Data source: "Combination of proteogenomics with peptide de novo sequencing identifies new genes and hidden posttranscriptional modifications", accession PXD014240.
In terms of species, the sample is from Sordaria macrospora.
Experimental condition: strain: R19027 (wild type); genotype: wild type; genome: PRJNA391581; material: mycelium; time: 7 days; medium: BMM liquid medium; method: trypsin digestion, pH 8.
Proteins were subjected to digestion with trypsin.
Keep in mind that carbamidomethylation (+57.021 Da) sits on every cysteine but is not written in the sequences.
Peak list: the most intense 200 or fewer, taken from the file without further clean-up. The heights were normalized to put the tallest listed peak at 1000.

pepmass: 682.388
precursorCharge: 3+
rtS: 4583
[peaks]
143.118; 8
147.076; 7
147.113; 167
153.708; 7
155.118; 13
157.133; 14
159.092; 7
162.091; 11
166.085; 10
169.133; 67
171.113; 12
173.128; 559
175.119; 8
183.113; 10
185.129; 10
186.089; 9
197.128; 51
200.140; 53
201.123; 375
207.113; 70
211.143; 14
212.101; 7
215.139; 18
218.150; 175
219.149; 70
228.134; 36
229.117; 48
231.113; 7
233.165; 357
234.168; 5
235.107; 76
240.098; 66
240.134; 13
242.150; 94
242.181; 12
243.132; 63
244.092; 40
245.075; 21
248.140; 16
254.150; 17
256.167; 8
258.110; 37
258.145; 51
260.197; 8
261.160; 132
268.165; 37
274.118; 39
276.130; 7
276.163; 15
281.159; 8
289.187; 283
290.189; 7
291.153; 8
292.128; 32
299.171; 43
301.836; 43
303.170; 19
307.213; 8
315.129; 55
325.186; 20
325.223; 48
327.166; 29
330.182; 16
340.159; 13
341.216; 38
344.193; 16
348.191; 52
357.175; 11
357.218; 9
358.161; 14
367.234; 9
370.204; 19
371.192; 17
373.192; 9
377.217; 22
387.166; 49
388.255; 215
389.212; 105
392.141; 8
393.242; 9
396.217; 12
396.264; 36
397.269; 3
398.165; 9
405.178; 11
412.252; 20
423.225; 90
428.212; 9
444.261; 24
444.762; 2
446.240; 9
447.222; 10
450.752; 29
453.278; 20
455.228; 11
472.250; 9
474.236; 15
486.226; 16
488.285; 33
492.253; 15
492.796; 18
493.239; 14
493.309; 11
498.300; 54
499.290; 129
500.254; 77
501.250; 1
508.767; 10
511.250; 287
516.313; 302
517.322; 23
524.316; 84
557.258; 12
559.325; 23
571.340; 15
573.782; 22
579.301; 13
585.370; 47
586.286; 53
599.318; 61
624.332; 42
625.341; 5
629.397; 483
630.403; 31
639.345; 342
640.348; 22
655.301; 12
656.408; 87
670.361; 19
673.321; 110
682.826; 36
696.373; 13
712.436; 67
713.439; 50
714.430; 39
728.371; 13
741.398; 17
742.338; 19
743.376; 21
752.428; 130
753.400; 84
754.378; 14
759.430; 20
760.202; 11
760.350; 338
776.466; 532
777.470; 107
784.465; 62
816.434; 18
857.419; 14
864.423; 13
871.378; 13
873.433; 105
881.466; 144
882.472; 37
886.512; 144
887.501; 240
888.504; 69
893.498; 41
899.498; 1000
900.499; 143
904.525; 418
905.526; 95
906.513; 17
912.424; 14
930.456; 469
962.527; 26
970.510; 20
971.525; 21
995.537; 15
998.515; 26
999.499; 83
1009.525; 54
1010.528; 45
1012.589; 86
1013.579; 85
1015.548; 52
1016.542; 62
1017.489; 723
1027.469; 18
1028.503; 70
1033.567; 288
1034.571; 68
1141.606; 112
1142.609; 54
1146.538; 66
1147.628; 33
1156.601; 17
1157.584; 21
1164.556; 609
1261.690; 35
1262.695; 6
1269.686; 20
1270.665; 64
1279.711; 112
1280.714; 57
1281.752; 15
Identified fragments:
* 143.118 = VA-CO internal
* 147.113 = y1
* 169.133 = PV-CO internal
* 171.113 = VA internal
* 197.128 = PV internal
* 200.140 = y2-H2O
* 201.123 = y2-NH3
* 215.139 = LE-CO internal
* 218.150 = y2
* 228.134 = QV internal
* 229.117 = DL internal
* 233.165 = a2
* 234.168 = a2 iso1
* 240.098 = EQ-H2O internal
* 242.150 = IQ internal
* 243.132 = LE internal
* 244.092 = GAD internal
* 258.110 = EQ internal
* 261.160 = b2
* 268.165 = PVA internal
* 289.187 = y3
* 290.189 = y3 iso1
* 299.171 = QVA internal
* 315.129 = AGAD internal
* 325.186 = PVAG internal
* 325.223 = KPV internal
* 341.216 = IQV internal
* 357.175 = GADL internal
* 357.218 = b7 2+
* 358.161 = DLE internal
* 371.192 = LEQ internal
* 387.166 = EQF-H2O internal
* 388.255 = y4
* 405.178 = EQF internal
* 412.252 = IQVA internal
* 488.285 = FIQV internal
* 499.290 = y5-NH3
* 511.250 = PVAGAD internal
* 516.313 = y5
* 585.370 = b5
* 629.397 = y6
* 630.403 = y6 iso1
* 656.408 = b6
* 776.466 = y7
* 777.470 = y7 iso1
* 784.465 = b8
* 887.501 = y8-NH3
* 888.504 = y8-NH3 iso1
* 899.498 = b9
* 900.499 = b9 iso1
* 904.525 = y8
* 905.526 = y8 iso1
* 1012.589 = b10
* 1015.548 = y9-H2O
* 1016.542 = y9-NH3
* 1033.567 = y9
* 1034.571 = y9 iso1
* 1269.686 = b12
Candidate peptides:
* FIKPVAGADLEQFIQVAAK [99%]
PTMs: none; Explained intensity: 50%; Protein match: Histidine biosynthesis trifunctional protein (SMACR_02870, A0A8S8ZWA6); Taxon: Sordaria macrospora; Precursor neutral mass: 2044.142 Da